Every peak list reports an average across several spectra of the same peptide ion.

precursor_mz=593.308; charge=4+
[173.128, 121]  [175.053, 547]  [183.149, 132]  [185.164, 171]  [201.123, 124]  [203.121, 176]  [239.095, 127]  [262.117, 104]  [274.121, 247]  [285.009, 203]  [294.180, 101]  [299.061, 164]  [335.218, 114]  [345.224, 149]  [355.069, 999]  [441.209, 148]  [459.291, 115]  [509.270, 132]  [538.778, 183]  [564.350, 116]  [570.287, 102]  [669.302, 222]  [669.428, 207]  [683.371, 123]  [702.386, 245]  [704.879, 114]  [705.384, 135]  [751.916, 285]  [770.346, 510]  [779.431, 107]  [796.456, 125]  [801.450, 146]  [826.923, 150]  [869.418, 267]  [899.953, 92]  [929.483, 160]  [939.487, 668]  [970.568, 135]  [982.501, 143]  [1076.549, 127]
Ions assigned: 459.291 is y4, 669.428 is y6 +PL, 335.218 is y6²⁺, 970.568 is y9 +GPF, 704.879 is y13²⁺, 441.209 is b5-H2O, 705.384 is y13²⁺ 13C
Peptide: SGQSVIFNESVDHGPFPLAQLK (tentative, 60%)

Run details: The sample analysed here came from Escherichia coli. Fragmentation: HCD.